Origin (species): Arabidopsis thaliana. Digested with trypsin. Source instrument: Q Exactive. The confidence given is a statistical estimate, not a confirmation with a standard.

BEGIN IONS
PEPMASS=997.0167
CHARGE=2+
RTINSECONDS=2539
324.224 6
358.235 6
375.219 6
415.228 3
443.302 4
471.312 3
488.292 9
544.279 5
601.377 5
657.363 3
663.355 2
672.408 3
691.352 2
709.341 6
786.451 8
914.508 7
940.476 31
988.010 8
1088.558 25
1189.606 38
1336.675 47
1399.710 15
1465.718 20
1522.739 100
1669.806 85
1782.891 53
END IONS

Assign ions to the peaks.
y6: 672.408
y7: 786.451
y8: 914.508
y9: 1088.558
y10: 1189.606
y11: 1336.675
y12: 1465.718
y13: 1522.739
y14: 1669.806
y15: 1782.891
y16++: 940.476
b6: 657.363
parent-H2O++: 988.010
internal-PLFGE: 544.279
internal-PLFGEF: 691.352

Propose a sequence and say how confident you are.
IPLFGEFTC(pam)QNAILAER (confidence 90%)

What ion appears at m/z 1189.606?
For m/z 1189.606, the assignment is y10: the last 10 residues (TCQNAILAER), charge 1+.

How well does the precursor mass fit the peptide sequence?
From the calculated m/z, 997.0142, an error of +2.5 ppm follows.

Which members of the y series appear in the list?
y6, y7, y8, y9, y10, y11, y12, y13, y14, y15 and y16.